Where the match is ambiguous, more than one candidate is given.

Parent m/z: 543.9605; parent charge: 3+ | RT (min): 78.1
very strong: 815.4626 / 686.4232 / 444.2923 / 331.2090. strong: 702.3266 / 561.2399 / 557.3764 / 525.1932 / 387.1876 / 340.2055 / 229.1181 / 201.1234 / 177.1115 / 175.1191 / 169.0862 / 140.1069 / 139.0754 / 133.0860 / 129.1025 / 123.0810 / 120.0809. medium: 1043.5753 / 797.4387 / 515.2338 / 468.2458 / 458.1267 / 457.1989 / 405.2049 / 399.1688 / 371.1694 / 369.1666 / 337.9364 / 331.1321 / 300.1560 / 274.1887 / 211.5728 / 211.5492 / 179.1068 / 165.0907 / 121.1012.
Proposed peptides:
* IN(+0.98)ASVTDIEEIIGVR (0.98)
Formula: C70H120N18O26 | Calculated mass: 1628.8621 Da | Precursor error: -1.5 ppm | Backbone bonds with an ion: 12 of 14 | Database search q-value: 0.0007 | Precursor neutral mass: 1628.860 Da | Order not fixed by the main ion series: I1-N2, V5-T6
Annotation: y1 175.1191, y2 274.1887, y3 331.2090, y4 444.2923, y5 557.3764, y6 686.4232, y7 815.4626, y9 1043.5753, b2 229.1181, b3 300.1560, b4 387.1876, b7 702.3266, b5-H2O 468.2458, a2 201.1234

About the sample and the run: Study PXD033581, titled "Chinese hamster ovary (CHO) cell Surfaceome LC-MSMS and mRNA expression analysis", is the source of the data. The biological source of the sample is Cricetulus griseus. Sample details: strain: CHO cells; material: cells; extract: cell surface capture N-glycopeptides (biotin hydrazide, streptavidin, PNGaseF release). The enzyme used for digestion was trypsin. Instrument | Q Exactive HF-X.